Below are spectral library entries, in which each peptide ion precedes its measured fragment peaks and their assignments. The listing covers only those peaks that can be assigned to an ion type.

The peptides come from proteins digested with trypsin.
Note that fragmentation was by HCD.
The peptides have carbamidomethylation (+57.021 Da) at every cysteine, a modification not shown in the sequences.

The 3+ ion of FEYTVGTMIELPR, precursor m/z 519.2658
158.092 2 y1-NH3
173.128 5 int(TV-CO)
175.119 14 y1
201.123 4 int(TV)
215.139 5 int(IE-CO)
237.123 6 int(YT-CO)
243.134 6 int(IE)
247.107 8 int(YT-H2O)
249.123 23 a2
255.145 25 y2-NH3
265.118 9 int(YT)
272.172 21 y2
277.118 23 b2
346.178 2 int(TMI)
367.246 2 y3-H2O
385.255 42 y3
440.183 5 b3
496.289 10 y4-H2O
514.298 100 y4
523.218 9 b4-H2O
541.234 6 b4
622.290 2 b5-H2O
627.382 56 y5
679.309 2 b6-H2O
758.424 18 y6
780.357 7 b7-H2O
798.360 2 b7
859.467 2 y7
898.483 10 y8-H2O
916.491 8 y8
997.557 6 y9-H2O
Confidence in the match: very high

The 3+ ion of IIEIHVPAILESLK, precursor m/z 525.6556
147.112 10 y1
199.180 50 a2
227.175 14 b2
260.197 3 y2
282.181 12 int(PAI)
303.685 3 b5^2
312.156 3 int(LES-H2O)
330.164 3 int(LES)
334.190 2 int(HVP)
347.228 15 y3
350.219 10 int(IHV)
356.218 11 b3
362.183 21 int(EIH-H2O)
380.193 57 int(EIH)
395.265 6 int(PAIL)
435.770 10 y8^2
458.264 2 y4-H2O
476.272 12 y4
479.261 14 int(EIHV)
493.274 16 int(IEIH)
553.831 3 y10^2
589.355 24 y5
606.361 12 b5
611.343 9 int(PAILES)
665.886 2 y12-H2O^2
702.444 15 y6
705.434 8 b6
731.436 7 y13^2
731.938 8 y13^2+i
773.482 9 y7
852.521 2 y8-H2O
870.529 100 y8
969.597 19 y9
1106.656 5 y10
Confidence in the match: very high

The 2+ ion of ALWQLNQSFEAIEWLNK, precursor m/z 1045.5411
147.112 7 y1
157.133 6 a2
159.092 100 imm(W)
185.128 15 b2
228.134 7 int(LN)
242.151 3 int(QL)
243.109 6 int(NQ)
244.129 6 y2-NH3
261.156 34 y2
315.145 58 int(WQ)
348.154 5 int(FEA)
356.193 4 int(QLN)
357.216 4 y3-NH3
371.209 14 b3
374.238 27 y3
428.228 7 int(LWQ)
499.266 23 b4
560.320 44 y4
612.353 18 b5
689.363 44 y5
731.348 5 y12-NH3^2
802.443 17 y6
837.421 5 b7-NH3
873.481 21 y7
1002.525 20 y8
1149.593 13 y9
1236.630 32 y10
1347.658 5 y11-NH3
1348.665 6 y11-NH3+i
1364.687 16 y11
1461.707 6 y12-NH3
1478.734 38 y12
1591.810 31 y13
Confidence in the match: very high

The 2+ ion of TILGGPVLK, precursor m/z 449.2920
147.112 2 y1
187.144 100 a2
197.128 2 b2-H2O
212.103 3 int(GGP)
215.139 18 b2
254.149 3 int(GPV)
260.197 5 y2
310.212 1 b3-H2O
311.170 8 int(GGPV)
325.187 1 int(LGGP)
424.255 14 b5-H2O
456.317 4 y4
513.339 7 y5
570.361 25 y6
683.443 65 y7
Confidence in the match: very high

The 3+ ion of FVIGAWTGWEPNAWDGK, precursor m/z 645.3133
147.113 11 y1
159.092 72 imm(W)
186.124 4 y2-H2O
204.134 30 y2
219.149 48 a2
242.151 5 int(IGA)
247.144 22 b2
283.140 11 int(PNA)
315.144 100 int(GAW)
319.161 10 y3
394.190 29 y7^2
505.239 9 y4
576.278 22 y5
690.321 12 y6
787.371 91 y7
898.404 8 y8-H2O
916.409 11 y8
Confidence in the match: very high